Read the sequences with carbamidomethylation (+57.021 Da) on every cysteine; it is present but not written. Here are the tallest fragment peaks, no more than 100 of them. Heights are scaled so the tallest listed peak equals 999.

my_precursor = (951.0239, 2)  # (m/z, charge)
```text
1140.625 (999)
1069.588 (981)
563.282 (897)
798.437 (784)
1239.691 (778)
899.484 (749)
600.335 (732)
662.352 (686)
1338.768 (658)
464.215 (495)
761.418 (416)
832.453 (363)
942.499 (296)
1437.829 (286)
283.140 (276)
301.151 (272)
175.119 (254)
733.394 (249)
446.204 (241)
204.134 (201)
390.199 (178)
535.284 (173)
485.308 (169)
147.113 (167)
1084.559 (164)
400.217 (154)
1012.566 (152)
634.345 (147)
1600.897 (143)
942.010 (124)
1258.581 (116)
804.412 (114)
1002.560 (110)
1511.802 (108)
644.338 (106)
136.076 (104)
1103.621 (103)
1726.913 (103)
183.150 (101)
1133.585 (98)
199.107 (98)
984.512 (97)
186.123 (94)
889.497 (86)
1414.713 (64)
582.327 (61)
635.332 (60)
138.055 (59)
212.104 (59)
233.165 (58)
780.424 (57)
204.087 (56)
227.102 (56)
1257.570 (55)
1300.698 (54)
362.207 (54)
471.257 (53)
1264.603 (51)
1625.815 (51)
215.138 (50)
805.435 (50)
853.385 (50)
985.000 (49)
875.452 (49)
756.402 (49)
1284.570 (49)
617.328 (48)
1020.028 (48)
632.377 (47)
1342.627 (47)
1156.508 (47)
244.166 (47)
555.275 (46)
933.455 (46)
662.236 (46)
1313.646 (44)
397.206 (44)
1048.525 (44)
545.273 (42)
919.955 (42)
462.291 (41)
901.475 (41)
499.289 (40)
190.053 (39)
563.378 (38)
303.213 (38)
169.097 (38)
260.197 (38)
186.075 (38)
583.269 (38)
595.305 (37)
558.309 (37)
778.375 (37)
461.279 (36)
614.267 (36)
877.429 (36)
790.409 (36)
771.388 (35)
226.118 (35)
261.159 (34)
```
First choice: DGKYVVVAGITPTPLGEGK
Confidence: 0.99
Competing matches: none in contention
Elemental formula: C86H141N21O27; Calculated mass: 1900.0306 Da; Matched intensity: 72%; Cleavages seen: 13 of 18
Assignments:
136.076  Imm-Y
147.113  y1
186.123  y2-H2O
199.107  internal-TP
204.134  y2
215.138  internal-IT
283.140  b3-H2O
301.151  b3
362.207  internal-YVV
390.199  y4
397.206  internal-TPTP
446.204  b4-H2O
461.279  internal-YVVV
464.215  b4
535.284  a5
545.273  b5-H2O
563.282  b5
582.327  y6-H2O
595.305  internal-PTPLGE
600.335  y6
644.338  b6-H2O
662.352  b6
761.418  b7
780.424  y8-H2O
798.437  y8
832.453  b8
899.484  y9
942.010  prec-H2O(2+)
1002.560  b10
1012.566  y10
1069.588  y11
1140.625  y12
1239.691  y13
1338.768  y14
1437.829  y15
1600.897  y16

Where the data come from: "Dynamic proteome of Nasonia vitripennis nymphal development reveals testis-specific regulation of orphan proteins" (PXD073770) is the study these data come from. The origin of the sample is Nasonia vitripennis. Enzyme: trypsin. Which instrument? Q Exactive HF.